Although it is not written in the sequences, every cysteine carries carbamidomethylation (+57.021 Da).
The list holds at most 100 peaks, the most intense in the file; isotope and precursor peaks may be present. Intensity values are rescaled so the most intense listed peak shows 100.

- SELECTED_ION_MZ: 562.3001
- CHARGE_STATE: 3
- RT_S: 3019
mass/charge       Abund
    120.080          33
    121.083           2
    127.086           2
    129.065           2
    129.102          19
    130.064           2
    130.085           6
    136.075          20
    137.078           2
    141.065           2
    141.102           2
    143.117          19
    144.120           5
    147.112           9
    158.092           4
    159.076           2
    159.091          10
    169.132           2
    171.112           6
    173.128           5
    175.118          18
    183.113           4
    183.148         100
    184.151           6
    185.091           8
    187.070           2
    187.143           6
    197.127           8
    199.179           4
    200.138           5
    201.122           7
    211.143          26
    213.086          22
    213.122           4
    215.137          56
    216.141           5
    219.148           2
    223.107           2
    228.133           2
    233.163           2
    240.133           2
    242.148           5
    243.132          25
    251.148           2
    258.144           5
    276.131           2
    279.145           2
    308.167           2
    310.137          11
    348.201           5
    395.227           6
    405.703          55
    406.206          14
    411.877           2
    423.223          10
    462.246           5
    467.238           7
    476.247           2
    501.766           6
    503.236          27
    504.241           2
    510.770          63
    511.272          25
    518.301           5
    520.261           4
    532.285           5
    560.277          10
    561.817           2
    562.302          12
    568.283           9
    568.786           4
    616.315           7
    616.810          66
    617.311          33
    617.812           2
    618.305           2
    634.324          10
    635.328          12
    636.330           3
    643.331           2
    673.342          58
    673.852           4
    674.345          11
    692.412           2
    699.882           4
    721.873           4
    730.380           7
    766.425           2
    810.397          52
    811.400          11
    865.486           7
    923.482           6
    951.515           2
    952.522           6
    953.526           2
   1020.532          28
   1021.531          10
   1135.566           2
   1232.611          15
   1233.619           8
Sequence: LEPIPDPIHGLPCAR, almost certain, 99%
Formula: C75H121N21O21S | Cleavages seen: 10 of 14 | Measured neutral mass: 1683.878 Da | Order taken from the database: L1-E2, P3-I4, P12-A14
Ions assigned:
  183.148 internal PI-28
  616.810 y11^2
  510.770 y9^2
  673.342 y6
  215.137 a2
  405.703 y7^2
  810.397 y7
  617.311 y11^2+i
  1020.532 y9
  503.236 y4
  211.143 internal PI
  511.272 y9^2+i
  243.132 b2
  213.086 internal PD
  143.117 internal GL-28
  175.118 y1
  1232.611 y11
  406.206 y7^2+i
  811.400 y7+i
  310.137 internal PDP
  674.345 y6+i
  1021.531 y9+i
  423.223 internal PIPD
  560.277 internal PDPIH
  568.283 y10^2
  1233.619 y11+i
  185.091 internal PD-28
  616.315 y5
  184.151 internal PI-28+i
  171.112 internal GL
  923.482 y8
  348.201 internal PIH
  462.246 y8^2
  216.141 a2+i
  144.120 internal GL-28+i
  568.786 y10^2+i
  158.092 y1-17
  721.873 y13^2
  504.241 y4+i
  1135.566 y10
  617.812 y11^2+2i
  251.148 internal IH
  308.167 internal IHG

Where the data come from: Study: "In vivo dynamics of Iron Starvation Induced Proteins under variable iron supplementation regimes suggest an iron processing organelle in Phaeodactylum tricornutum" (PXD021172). Sample organism: Phaeodactylum tricornutum. Sample details: material: cells. Cleavage enzyme: trypsin. Instrument used: Q Exactive Plus.